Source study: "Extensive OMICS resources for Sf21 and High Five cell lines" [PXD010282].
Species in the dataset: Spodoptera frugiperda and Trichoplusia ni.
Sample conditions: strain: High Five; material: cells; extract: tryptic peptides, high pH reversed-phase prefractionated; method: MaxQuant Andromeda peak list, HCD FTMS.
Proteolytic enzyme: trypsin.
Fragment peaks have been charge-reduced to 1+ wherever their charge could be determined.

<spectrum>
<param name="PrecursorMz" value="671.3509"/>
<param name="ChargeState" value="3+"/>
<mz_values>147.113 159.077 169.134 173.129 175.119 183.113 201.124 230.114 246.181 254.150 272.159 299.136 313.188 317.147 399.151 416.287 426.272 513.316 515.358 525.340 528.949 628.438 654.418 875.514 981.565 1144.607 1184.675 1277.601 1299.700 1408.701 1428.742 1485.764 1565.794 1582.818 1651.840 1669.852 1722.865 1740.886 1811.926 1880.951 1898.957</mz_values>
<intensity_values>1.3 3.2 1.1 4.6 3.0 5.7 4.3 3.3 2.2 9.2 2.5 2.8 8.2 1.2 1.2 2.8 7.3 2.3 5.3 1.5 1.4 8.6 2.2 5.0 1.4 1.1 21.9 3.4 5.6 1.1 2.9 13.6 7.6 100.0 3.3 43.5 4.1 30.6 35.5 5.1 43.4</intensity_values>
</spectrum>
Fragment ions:
y1 +R	175.12
y4 +PLQ	513.32
y9	1184.68
y10 +D	1299.70
y11 +E	1428.74
y12 +G	1485.76
y13 +P	1582.82
y14 +S	1669.85
y15 +A	1740.89
y16 +A	1811.93
y17 +S	1898.96
b2 +IS	201.12
b3 +A	272.16
y8-NH3	981.57
y13-NH3	1565.79
y14-H2O	1651.84
y15-H2O	1722.87
y17-H2O	1880.95
b2-H2O	183.11
b3-H2O	254.15
a2	173.13
internal SA	159.08
internal SAA	230.11
internal SAAS	317.15
internal PGED	399.15
Proposed peptide: ISAASPGEDWMVVRPLQR (99%)
Mods: none
Molecular formula: C88H142N26O26S
Calculated monoisotopic mass: 2011.0309 Da
Precursor error: -0.0 ppm
Protein: Glucosamine 6-phosphate N-acetyltransferase (LOC113498931, A0A7E5W302)
Organism: Trichoplusia ni
Neutral mass: 2011.031 Da